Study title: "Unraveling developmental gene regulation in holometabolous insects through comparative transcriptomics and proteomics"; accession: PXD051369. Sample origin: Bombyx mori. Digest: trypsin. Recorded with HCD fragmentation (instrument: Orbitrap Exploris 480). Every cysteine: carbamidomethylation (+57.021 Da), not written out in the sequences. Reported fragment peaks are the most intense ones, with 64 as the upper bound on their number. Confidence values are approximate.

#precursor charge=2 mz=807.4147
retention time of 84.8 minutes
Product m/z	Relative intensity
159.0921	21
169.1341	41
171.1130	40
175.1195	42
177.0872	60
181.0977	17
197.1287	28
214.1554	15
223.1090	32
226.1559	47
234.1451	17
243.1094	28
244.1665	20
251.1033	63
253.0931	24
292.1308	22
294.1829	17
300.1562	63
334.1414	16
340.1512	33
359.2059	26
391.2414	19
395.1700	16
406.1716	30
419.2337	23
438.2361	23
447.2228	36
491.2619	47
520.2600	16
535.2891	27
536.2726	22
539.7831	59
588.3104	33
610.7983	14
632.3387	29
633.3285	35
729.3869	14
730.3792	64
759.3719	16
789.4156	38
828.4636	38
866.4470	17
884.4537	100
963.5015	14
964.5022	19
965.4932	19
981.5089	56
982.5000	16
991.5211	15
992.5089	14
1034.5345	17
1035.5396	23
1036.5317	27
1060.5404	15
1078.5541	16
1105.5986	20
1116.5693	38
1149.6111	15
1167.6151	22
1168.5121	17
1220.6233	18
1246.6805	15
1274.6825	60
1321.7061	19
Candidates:
1. LGEFPKPDPPPVYSA (confidence 99%)
PTMs: none
Calculated mass: 1612.8137 Da
Mass error: +0.7 ppm
Explained intensity: 61%
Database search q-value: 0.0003
Species: Bombyx mori
Observed mass: 1612.815 Da
Stretches of unproven order: L1-G2, P5-D8, S14-A15
Interpreted peaks: 169.1341 -> internal-PV-CO | 171.1130 -> b2 | 177.0872 -> y2 | 197.1287 -> internal-PV | 223.1090 -> internal-YS-CO | 226.1559 -> internal-PK | 251.1033 -> internal-YS | 294.1829 -> internal-PPV | 300.1562 -> b3 | 334.1414 -> internal-GEF | 340.1512 -> y3 | 438.2361 -> internal-PKPD | 447.2228 -> b4 | 491.2619 -> b9(2+) | 535.2891 -> internal-PKPDP | 536.2726 -> y5 | 539.7831 -> b10(2+) | 588.3104 -> b11(2+) | 632.3387 -> internal-PKPDPP | 633.3285 -> y6 | 730.3792 -> y7 | 866.4470 -> b8-H2O | 884.4537 -> b8 | 963.5015 -> b9-H2O | 981.5089 -> b9 | 1060.5404 -> b10-H2O | 1078.5541 -> b10 | 1167.6151 -> y11 | 1246.6805 -> a12 | 1274.6825 -> b12